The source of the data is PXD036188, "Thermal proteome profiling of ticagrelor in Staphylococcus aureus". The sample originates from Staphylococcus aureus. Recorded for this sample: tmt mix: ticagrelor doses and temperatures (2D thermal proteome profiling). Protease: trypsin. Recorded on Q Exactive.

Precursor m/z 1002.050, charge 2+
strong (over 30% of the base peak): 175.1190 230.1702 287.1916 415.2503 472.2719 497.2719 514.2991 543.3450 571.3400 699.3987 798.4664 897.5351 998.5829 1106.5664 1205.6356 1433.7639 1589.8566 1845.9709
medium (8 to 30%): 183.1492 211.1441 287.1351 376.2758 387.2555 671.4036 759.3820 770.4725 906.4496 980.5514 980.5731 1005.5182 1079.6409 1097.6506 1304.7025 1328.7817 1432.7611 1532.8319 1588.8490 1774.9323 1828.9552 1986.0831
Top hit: (+229.16)-GQGVQVVTVFGGMPIER
Est. probability: 99%
Bonds covered: 12 of 16 | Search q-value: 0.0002 | Taxon: Staphylococcus aureus
Peak labels:
- 175.12: y1 +R
- 514.30: y4 +PIE
- 759.38: y7 +GGM
- 906.45: y8 +F
- 1005.52: y9 +V
- 1106.57: y10 +T
- 1205.64: y11 +V
- 1304.70: y12 +V
- 1432.76: y13 +Q
- 1588.85: y15 +GV
- 287.19: b1 +(+229.16)-G
- 415.25: b2 +Q
- 472.27: b3 +G
- 571.34: b4 +V
- 699.40: b5 +Q
- 798.47: b6 +V
- 897.54: b7 +V
- 998.58: b8 +T
- 1097.65: b9 +V
- 287.14: y2-NH3
- 497.27: y4-NH3
- 980.57: b8-H2O
- 1079.64: b9-H2O
- 387.26: a2
- 543.35: a4
- 671.40: a5
- 770.47: a6
- 183.15: int(PI-CO)
- 211.14: int(PI)
- 230.17: cleaved tag